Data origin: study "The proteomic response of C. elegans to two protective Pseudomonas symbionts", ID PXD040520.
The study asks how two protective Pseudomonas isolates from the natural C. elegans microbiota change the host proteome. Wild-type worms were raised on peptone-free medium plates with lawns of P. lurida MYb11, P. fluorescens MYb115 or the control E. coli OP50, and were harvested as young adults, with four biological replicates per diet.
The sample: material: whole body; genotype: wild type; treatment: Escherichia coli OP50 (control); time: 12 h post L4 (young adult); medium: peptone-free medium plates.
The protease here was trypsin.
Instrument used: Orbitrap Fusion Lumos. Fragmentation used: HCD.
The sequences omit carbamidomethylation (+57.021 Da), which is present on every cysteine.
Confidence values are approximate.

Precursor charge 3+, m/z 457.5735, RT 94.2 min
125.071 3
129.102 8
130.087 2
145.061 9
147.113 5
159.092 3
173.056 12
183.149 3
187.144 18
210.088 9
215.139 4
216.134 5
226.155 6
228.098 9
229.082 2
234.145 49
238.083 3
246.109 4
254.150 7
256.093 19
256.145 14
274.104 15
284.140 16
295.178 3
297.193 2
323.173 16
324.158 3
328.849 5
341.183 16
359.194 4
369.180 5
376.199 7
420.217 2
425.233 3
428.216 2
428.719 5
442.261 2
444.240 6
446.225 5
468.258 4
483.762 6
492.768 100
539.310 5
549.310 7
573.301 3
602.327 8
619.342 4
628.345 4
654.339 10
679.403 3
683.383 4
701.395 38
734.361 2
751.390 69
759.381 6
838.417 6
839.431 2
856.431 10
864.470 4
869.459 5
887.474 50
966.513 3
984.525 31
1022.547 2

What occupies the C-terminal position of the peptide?
K (lysine).

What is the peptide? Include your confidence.
N(+0.98)GTLPWVRPDSK
Chance of being right: 0.99

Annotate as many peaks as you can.
147.113 is y1; 234.145 is y2; 446.225 is y4; 602.327 is y5; 701.395 is y6; 887.474 is y7; 444.240 is y7^2+; 984.525 is y8; 492.768 is y8^2+; 549.310 is y9^2+; 628.345 is y11^2+; 173.056 is b2; 274.104 is b3; 1022.547 is b9; 129.102 is y1-18; 130.087 is y1-17; 216.134 is y2-18; 428.216 is y4-18; 683.383 is y6-18; 869.459 is y7-18; 966.513 is y8-18; 483.762 is y8-18^2+; 619.342 is y11-18^2+; 256.093 is b3-18; 369.180 is b4-18; 145.061 is a2; 246.109 is a3; 187.144 is TL-28 internal; 215.139 is TL internal; 256.145 is PW-28 internal; 284.140 is PW internal; 468.258 is VRPD internal; 539.310 is PWVR internal; 751.390 is PWVRPD internal; 159.092 is immonium W

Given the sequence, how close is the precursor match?
Referenced to the computed m/z of 457.5736, the error is -0.3 ppm.